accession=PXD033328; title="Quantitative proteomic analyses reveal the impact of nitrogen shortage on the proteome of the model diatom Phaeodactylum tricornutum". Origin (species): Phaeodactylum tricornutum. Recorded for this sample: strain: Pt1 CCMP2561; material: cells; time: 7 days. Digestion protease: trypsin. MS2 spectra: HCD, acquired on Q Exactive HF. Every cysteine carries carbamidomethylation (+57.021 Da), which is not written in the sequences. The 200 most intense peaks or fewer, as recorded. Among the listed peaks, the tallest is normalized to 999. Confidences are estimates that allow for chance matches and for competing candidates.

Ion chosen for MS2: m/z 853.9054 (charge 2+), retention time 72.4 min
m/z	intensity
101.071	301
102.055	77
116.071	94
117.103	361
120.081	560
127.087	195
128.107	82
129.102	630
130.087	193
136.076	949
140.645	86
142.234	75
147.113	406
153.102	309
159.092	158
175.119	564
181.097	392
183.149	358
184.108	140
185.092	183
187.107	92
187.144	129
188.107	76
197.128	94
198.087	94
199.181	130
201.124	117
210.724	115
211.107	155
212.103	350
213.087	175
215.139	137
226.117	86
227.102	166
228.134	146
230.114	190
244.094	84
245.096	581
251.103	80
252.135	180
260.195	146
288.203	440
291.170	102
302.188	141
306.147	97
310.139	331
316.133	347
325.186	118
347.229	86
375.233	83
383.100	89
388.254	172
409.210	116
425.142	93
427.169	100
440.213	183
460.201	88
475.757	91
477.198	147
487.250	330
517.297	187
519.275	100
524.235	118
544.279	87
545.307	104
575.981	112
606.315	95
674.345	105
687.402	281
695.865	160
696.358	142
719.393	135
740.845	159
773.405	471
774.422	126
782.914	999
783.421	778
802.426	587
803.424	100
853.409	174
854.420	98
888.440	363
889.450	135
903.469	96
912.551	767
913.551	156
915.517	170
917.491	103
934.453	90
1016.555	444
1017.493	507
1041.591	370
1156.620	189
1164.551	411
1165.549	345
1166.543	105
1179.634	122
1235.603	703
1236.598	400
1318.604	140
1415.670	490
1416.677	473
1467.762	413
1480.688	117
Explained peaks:
| m/z | ion |
|---|---|
| 101.07 | Q immonium |
| 102.06 | E immonium |
| 120.08 | F immonium |
| 175.12 | y1 |
| 211.11 | b2-NH3 |
| 228.13 | b2 |
| 288.20 | y2 |
| 316.13 | PM(+15.99)A internal |
| 325.19 | b3 |
| 545.31 | y4 |
| 674.35 | y5 |
| 773.41 | y6 |
| 888.44 | y7 |
| 889.45 | y7 iso1 |
| 1017.49 | y8 |
| 1164.55 | y9 |
| 1165.55 | y9 iso1 |
| 1166.54 | y9 iso2 |
| 1415.67 | y12-CH4SO |
| 1416.68 | y12-CH4SO iso1 |
Best match: VQPM(+15.99)AFEDVEQELR (confidence 0.99)
Modified residues: oxidation on M4 | Precursor error: -1.1 ppm | Explained intensity: 25% | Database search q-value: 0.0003 | From protein: RRM domain-containing protein (PTTT1_LOCUS4302, A0A8J9X176)